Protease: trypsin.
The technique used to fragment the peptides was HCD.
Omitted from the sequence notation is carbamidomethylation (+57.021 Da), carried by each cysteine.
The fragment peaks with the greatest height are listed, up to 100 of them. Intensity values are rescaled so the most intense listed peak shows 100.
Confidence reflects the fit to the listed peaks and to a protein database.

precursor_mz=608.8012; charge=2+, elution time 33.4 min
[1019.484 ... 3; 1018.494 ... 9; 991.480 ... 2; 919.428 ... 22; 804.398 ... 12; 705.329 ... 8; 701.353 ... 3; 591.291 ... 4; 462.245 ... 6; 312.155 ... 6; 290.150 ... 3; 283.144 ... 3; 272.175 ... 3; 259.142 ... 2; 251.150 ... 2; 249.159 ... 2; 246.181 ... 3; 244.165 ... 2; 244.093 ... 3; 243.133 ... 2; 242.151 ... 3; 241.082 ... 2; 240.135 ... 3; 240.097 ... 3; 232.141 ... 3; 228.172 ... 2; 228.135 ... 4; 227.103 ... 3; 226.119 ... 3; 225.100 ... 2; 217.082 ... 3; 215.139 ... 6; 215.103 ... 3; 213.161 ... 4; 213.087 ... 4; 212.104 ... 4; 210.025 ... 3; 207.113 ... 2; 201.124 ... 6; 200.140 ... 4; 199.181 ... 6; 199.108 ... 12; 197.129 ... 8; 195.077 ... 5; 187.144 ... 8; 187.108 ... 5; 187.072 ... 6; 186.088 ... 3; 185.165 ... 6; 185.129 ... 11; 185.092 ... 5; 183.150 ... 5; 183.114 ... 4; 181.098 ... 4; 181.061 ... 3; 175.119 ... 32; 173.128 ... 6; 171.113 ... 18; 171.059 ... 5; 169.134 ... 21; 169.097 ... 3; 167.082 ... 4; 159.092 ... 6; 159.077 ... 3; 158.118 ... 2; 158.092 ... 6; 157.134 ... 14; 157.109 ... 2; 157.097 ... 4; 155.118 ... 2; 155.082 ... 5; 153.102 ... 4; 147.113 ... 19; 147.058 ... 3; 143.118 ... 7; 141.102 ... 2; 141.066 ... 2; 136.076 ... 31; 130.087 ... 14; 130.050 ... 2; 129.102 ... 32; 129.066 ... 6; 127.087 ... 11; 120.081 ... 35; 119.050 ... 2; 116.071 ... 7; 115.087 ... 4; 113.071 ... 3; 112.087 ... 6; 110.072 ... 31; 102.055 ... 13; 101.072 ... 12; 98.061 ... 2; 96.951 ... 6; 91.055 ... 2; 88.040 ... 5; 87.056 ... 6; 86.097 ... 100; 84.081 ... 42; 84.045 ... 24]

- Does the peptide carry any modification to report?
  No, none.

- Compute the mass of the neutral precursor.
  The m/z less the proton mass (1.00728), all multiplied by 2, is 1215.588 Da.

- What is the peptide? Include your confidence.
  TPVDVNEWTR
Certainty: 99%

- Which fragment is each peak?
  [(84.045, "immonium E-H2O"), (87.056, "immonium N"), (88.040, "immonium D"), (102.055, "immonium E"), (112.087, "immonium R-NH3"), (157.109, "y1-H2O"), (158.092, "y1-NH3"), (159.092, "immonium W"), (171.113, "a2"), (175.119, "y1"), (181.098, "b2-H2O"), (199.108, "b2"), (259.142, "y2-NH3"), (462.245, "y3"), (591.291, "y4"), (705.329, "y5"), (804.398, "y6"), (919.428, "y7"), (1018.494, "y8")]

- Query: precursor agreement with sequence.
  The expected m/z is 608.8015, making the error -0.5 ppm.

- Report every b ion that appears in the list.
  b2.

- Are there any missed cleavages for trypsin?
  None present.